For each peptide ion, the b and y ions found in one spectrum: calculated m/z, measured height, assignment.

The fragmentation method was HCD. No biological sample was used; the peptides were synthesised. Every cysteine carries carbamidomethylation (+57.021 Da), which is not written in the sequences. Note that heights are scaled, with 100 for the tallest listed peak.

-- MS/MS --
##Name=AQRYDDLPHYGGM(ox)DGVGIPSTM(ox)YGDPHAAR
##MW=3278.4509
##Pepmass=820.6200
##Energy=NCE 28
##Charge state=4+
|mz|abundance|assignment|
|---|---|---|
|175.12|4|y1|
|200.10|1|b2|
|227.63|2|y4++|
|246.16|4|y2|
|276.16|21|y5++|
|317.19|5|y3|
|362.18|2|y7++|
|431.71|1|b7++|
|443.71|4|y8++|
|454.25|2|y4|
|480.23|1|b8++|
|507.56|1|b13+++|
|517.23|7|y9++|
|545.90|3|b14+++|
|548.76|7|b9++|
|551.30|42|y5|
|564.91|7|b15+++|
|567.75|10|y10++|
|597.93|1|b16+++|
|611.27|2|y11++|
|616.94|7|b17+++|
|630.29|3|b10++|
|634.29|4|b5|
|654.63|1|b18+++|
|658.80|2|b11++|
|659.80|100|y12++|
|666.33|4|y6|
|687.32|4|b12++|
|716.34|3|y13++|
|723.35|18|y7|
|744.85|2|y14++|
|749.32|13|b6|
|760.83|3|b13++|
|818.35|7|b14++|
|844.39|2|y24+++|
|846.86|19|b15++|
|862.41|13|b7|
|886.42|17|y8|
|896.39|18|b16++|
|924.90|69|b17++|
|959.46|1|b8|
|981.44|58|b18++|
|982.44|30|y19++|
|988.43|2|b27+++|
|1033.45|6|y9|
|1073.49|4|b20++|
|1096.52|4|b9|
|1134.50|3|y10|
|1221.53|4|y11|
|1259.58|2|b10|
|1318.58|25|y12|
|1365.08|2|b25++|
|1488.69|1|y14|

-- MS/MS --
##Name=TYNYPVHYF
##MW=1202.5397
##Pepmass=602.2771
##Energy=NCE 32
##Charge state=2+
|mz|abundance|assignment|
|---|---|---|
|166.09|9|y1|
|265.12|54|b2|
|329.15|14|y2|
|331.67|4|y5++|
|379.16|30|b3|
|438.21|1|b7++|
|466.21|90|y3|
|542.22|6|b4|
|565.28|10|y4|
|662.33|100|y5|
|825.39|34|y6|
|875.40|2|b7|
|939.44|47|y7|
|1102.50|3|y8|

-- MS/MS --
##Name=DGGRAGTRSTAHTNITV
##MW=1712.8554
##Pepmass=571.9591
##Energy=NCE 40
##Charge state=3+
|mz|abundance|assignment|
|---|---|---|
|110.07|71|Imm-H|
|118.09|11|y1|
|173.06|2|b2|
|219.13|36|y2|
|230.08|2|b3|
|386.18|7|b4|
|429.71|1|b9++|
|457.22|2|b5|
|480.24|9|b10++|
|514.24|1|b6|
|515.75|100|b11++|
|584.28|61|b12++|
|615.28|1|b7|
|634.81|20|b13++|
|691.83|60|b14++|
|1030.50|1|b11|

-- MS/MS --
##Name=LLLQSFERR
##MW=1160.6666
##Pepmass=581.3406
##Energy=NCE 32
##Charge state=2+
|mz|abundance|assignment|
|---|---|---|
|175.12|63|y1|
|227.18|100|b2|
|331.22|67|y2|
|340.26|14|b3|
|347.69|5|y5++|
|411.71|17|y6++|
|460.26|8|y3|
|468.26|57|y7++|
|468.32|4|b4|
|524.80|39|y8++|
|555.35|2|b5|
|607.33|7|y4|
|694.36|20|y5|
|702.42|2|b6|
|822.42|17|y6|
|831.46|6|b7|
|935.51|17|y7|
|987.56|21|b8|

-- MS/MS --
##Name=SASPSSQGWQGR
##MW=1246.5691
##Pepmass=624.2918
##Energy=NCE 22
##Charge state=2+
|mz|abundance|assignment|
|---|---|---|
|159.08|5|b2|
|175.12|1|y1|
|232.14|5|y2|
|246.11|9|b3|
|343.16|1|b4|
|360.20|4|y3|
|430.19|1|b5|
|453.21|1|y8++|
|501.74|100|y9++|
|517.23|1|b6|
|545.26|65|y10++|
|546.28|2|y4|
|580.78|1|y11++|
|603.30|9|y5|
|645.28|3|b7|
|702.31|1|b8|
|731.36|4|y6|
|818.39|4|y7|
|888.38|2|b9|
|905.42|4|y8|
|1002.48|15|y9|
|1016.44|2|b10|
|1073.46|1|b11|
|1089.51|3|y10|

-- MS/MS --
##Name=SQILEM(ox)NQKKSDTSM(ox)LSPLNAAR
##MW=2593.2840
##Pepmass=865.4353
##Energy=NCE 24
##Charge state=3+
|mz|abundance|assignment|
|---|---|---|
|175.12|13|y1|
|216.10|100|b2|
|329.18|73|b3|
|442.27|19|b4|
|571.31|14|b5|
|641.37|100|y6|
|652.34|9|b11++|
|709.85|51|b12++|
|718.34|16|b6|
|728.40|93|y7|
|753.88|17|y14++|
|760.37|25|b13++|
|803.89|15|b14++|
|817.93|11|y15++|
|841.49|39|y8|
|877.41|29|b15++|
|933.95|54|b16++|
|938.98|20|y17++|
|960.45|7|b8|
|977.47|44|b17++|
|988.52|17|y9|
|1012.50|29|y18++|
|1075.56|23|y10|
|1077.02|59|y19++|
|1088.54|6|b9|
|1133.56|53|y20++|
|1139.56|7|b20++|
|1176.60|23|y11|
|1190.10|39|y21++|
|1216.64|5|b10|
|1378.66|11|y13|

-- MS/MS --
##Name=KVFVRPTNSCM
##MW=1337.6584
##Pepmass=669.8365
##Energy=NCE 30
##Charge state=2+
|mz|abundance|assignment|
|---|---|---|
|150.06|13|y1|
|228.17|11|b2|
|310.09|14|y2|
|474.31|4|b4|
|515.30|5|b9++|
|595.31|13|b10++|
|630.41|14|b5|
|709.26|12|y6|
|865.37|19|y7|
|942.55|7|b8|
|964.43|24|y8|
|1029.58|7|b9|
|1111.50|100|y9|
|1210.57|30|y10|

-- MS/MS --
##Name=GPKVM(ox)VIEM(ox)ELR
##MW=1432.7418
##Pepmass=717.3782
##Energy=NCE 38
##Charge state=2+
|mz|abundance|assignment|
|---|---|---|
|155.08|97|b2|
|175.12|67|y1|
|283.18|74|b3|
|288.20|71|y2|
|382.24|100|b4|
|417.25|13|y3|
|529.28|17|b5|
|628.35|6|b6|
|693.32|8|y5|
|806.41|16|y6|
|905.48|14|y7|
|1052.51|12|y8|

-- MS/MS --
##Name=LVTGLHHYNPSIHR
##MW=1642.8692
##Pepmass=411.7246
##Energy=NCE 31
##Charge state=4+
|mz|abundance|assignment|
|---|---|---|
|156.59|6|y2++|
|175.12|45|y1|
|213.13|4|y3++|
|213.16|47|b2|
|305.18|65|y5++|
|312.18|42|y2|
|362.20|10|y6++|
|379.72|3|b7++|
|387.53|4|y9+++|
|425.26|60|y3|
|444.23|9|y11+++|
|477.91|26|y12+++|
|512.29|47|y4|
|518.27|20|b9++|
|580.79|28|y9++|
|609.35|100|y5|
|637.33|9|y10++|
|665.84|34|y11++|
|716.37|31|y12++|
|723.39|27|y6|
|886.45|19|y7|
|1023.51|13|y8|

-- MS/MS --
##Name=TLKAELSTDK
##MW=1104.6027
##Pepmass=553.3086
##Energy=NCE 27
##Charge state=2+
|mz|abundance|assignment|
|---|---|---|
|147.11|8|y1|
|215.14|18|b2|
|262.14|5|y2|
|343.23|3|b3|
|363.19|4|y3|
|414.27|7|b4|
|446.24|100|y8++|
|450.22|7|y4|
|480.26|1|b9++|
|502.78|14|y9++|
|543.31|4|b5|
|563.30|8|y5|
|656.40|3|b6|
|692.35|11|y6|
|743.43|1|b7|
|763.38|42|y7|
|844.48|1|b8|
|891.48|36|y8|
|959.50|4|b9|
|1004.56|1|y9|

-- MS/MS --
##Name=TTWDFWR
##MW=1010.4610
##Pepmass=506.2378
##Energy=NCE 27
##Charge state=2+
|mz|abundance|assignment|
|---|---|---|
|203.10|30|b2|
|361.20|4|y2|
|389.18|1|b3|
|405.19|7|y5++|
|455.71|4|y6++|
|504.21|1|b4|
|508.27|19|y3|
|623.29|36|y4|
|809.37|100|y5|
|910.42|6|y6|

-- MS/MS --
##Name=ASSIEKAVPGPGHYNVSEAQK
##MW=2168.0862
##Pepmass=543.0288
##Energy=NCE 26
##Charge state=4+
|mz|abundance|assignment|
|---|---|---|
|147.11|4|y1|
|159.08|10|b2|
|275.17|1|y2|
|344.19|4|b7++|
|346.21|2|y3|
|359.19|1|b4|
|393.72|3|b8++|
|410.54|2|y11+++|
|461.89|70|y13+++|
|469.73|1|y8++|
|475.25|1|y4|
|488.24|1|b5|
|538.26|8|y9++|
|561.29|3|y16+++|
|562.28|4|y5|
|604.31|5|y17+++|
|615.30|12|y11++|
|616.33|6|b13++|
|616.33|6|b6|
|642.00|5|y18+++|
|643.81|12|y12++|
|661.35|2|y6|
|671.01|32|y19+++|
|687.37|30|b7|
|692.34|100|y13++|
|700.02|13|y20+++|
|741.87|2|y14++|
|775.39|3|y7|
|777.39|1|y15++|
|786.44|12|b8|
|938.46|1|y8|